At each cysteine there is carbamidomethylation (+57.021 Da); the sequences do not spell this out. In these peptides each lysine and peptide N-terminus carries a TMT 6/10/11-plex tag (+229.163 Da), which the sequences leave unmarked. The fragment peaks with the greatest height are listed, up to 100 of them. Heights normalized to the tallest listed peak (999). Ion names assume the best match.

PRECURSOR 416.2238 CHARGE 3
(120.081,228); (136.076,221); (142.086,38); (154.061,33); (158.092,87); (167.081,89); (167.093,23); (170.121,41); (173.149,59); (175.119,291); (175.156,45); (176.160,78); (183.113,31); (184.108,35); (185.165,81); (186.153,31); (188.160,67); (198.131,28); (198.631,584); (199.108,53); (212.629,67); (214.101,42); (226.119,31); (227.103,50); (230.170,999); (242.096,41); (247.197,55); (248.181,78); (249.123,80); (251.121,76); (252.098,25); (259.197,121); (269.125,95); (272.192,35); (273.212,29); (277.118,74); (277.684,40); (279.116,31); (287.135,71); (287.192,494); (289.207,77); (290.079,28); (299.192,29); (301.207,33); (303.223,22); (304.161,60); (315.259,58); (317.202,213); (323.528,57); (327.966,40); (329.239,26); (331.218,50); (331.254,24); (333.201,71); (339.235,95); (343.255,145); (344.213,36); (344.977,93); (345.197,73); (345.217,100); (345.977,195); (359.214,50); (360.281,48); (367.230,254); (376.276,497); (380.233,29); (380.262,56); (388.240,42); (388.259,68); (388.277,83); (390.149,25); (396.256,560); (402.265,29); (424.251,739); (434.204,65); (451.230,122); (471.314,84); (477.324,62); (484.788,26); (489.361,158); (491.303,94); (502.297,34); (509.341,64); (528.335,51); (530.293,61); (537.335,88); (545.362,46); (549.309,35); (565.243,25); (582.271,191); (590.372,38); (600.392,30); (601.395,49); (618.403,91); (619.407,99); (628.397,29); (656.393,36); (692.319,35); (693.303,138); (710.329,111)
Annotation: 175.119 (y1 +R); 304.161 (y2 +E); 451.230 (y3 +F); 226.119 (y3++); 582.271 (y4 +M); 710.329 (y5 +Q); 287.192 (b1 +G); 424.251 (b2 +H); 212.629 (b2++); 537.335 (b3 +I); 333.201 (b4++ +Q); 158.092 (y1-NH3); 287.135 (y2-NH3); 434.204 (y3-NH3); 565.243 (y4-NH3); 692.319 (y5-H2O); 693.303 (y5-NH3); 259.197 (a1); 396.256 (a2); 509.341 (a3); 120.081 (imm. F); 230.170 (tag ion)
Match: GHIQMFER, near certain, 99%
Mass error: +0.4 ppm
Explained intensity: 44%
Bonds covered: 7 of 7
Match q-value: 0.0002
Protein: Nicotinamide/nicotinic acid mononucleotide adenylyltransferase 2 (Nmnat2, Q0HA29)
Position in protein: 23-30

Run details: This one is from Rattus norvegicus. Experimental condition: material: whole brain. For digestion, trypsin was used. MS instrument: Orbitrap Fusion | fragmentation: HCD.